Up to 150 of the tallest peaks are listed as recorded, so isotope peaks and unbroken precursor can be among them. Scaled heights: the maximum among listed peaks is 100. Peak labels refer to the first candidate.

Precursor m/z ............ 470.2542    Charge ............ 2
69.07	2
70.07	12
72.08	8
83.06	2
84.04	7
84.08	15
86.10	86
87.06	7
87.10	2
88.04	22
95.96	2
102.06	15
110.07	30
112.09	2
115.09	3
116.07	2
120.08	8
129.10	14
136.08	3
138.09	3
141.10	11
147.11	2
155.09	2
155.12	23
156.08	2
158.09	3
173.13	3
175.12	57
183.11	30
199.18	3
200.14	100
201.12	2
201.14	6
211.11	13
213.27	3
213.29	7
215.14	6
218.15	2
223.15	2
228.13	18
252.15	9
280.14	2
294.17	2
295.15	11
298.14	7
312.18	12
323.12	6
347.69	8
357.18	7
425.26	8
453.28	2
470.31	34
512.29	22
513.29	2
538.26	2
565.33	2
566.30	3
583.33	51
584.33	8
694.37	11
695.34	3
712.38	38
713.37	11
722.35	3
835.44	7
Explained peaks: 175.12 [y1 +R], 312.18 [y2 +H], 425.26 [y3 +L], 512.29 [y4 +S], 583.33 [y5 +A], 712.38 [y6 +E], 228.13 [b2 +NL], 357.18 [b3 +E], 158.09 [y1-NH3], 294.17 [y2-H2O], 295.15 [y2-NH3], 565.33 [y5-H2O], 566.30 [y5-NH3], 694.37 [y6-H2O], 695.34 [y6-NH3], 347.69 [y6-H2O++], 211.11 [b2-NH3], 87.06 [a1], 200.14 [a2], 173.13 [SL-CO internal], 183.11 [SL-H2O internal], 201.12 [SL internal], 84.04 [immonium E-H2O], 86.10 [immonium L/I], 102.06 [immonium E], 110.07 [immonium H], 112.09 [immonium R-NH3], 87.10 [immonium L/I M+1], 201.14 [a2 M+1], 513.29 [y4 M+1], 584.33 [y5 M+1], 713.37 [y6 M+1]
Proposed sequence: NLEASLHR [99%]
PTMs: none
Calculated mass: 938.4934 Da
Mass error: +0.5 ppm
Bond coverage: 6 of 7
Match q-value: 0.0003

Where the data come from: Sample from Hyphomicrobium sp. MC8b. Experimental condition: strain: MC8b; material: cells; medium: mineral minimal medium; time: exponential phase; genome: PRJEB40967. Protease for the digest: trypsin. Spectra from Q Exactive HF.